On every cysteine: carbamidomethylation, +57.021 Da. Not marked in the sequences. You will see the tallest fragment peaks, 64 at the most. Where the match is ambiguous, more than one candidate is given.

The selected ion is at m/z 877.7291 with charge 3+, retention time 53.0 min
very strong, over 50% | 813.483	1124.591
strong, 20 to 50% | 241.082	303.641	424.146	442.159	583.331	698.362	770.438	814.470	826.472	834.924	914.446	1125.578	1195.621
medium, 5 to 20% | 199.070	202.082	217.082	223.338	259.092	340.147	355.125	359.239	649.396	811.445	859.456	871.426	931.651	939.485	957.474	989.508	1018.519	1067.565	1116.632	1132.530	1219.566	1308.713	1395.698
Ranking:
#1 EENSEESGTGDTSLAGQQLDSHALR: confident, 99%
Modifications: none; Chemical formula: C104H167N33O47; Bonds covered: 11 of 24; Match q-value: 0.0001; Precursor neutral mass: 2630.165 Da
Marked peaks: y3 at 359.239 | y5 at 583.331 | y6 at 698.362 | y7 at 811.445 | y9 at 1067.565 | y10 at 1124.591 | y11 at 1195.621 | y12 at 1308.713 | y16++ at 834.924 | y19++ at 957.474 | b2 at 259.092 | b2-H2O at 241.082 | b3-H2O at 355.125 | b4-H2O at 442.159 | internal-NS at 202.082 | internal-SE at 217.082

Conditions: The study covers Caenorhabditis elegans and Homo sapiens. The sample was digested using trypsin. Acquisition: HCD on Q Exactive HF.